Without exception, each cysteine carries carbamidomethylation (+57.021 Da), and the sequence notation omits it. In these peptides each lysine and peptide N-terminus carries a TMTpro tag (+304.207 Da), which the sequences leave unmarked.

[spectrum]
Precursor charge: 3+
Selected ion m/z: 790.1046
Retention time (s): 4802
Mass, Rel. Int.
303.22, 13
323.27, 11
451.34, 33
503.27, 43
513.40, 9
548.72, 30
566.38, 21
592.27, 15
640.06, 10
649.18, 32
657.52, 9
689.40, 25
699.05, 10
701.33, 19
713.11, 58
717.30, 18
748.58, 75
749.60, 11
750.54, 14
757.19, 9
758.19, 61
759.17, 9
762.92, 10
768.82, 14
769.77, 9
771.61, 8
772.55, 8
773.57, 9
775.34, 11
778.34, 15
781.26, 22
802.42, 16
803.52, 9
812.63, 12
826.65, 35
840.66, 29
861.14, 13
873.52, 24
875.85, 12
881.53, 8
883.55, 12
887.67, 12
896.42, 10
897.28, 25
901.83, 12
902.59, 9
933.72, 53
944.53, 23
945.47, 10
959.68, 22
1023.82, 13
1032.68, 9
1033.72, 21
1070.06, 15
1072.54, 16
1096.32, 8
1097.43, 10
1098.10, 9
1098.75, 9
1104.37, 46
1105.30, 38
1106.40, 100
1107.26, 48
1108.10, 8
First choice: KQCASLQAAIADAEQR
Chance of being right: 0.99
Close rivals: none in contention
Chemical formula: C87[13C]14H172N26[15N]4O32S
Mass error: +4.0 ppm
Cleavages seen: 8 of 15
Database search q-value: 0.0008
Precursor neutral mass: 2367.292 Da
Fragment matches:
303.22	y2+
503.27	y4+
513.40	b3++
649.18	b6++
689.40	y6+
713.11	b7++
748.58	b8++
802.42	y7+
803.52	y7+ 13C
840.66	b10++
873.52	y8+
933.72	b12++
944.53	y9+
945.47	y9+ 13C
1033.72	b14++
1072.54	y10+

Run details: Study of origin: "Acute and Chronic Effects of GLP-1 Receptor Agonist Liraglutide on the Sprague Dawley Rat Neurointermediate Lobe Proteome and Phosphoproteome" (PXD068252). Sample species: Rattus norvegicus. Conditions of this sample: material: neurointermediate lobe of pituitary; strain: Sprague Dawley; fraction: 10. Digest: trypsin. Precursors were fragmented using CID; instrument: Orbitrap Fusion Lumos. Expect fragment mass errors of up to 0.5 m/z.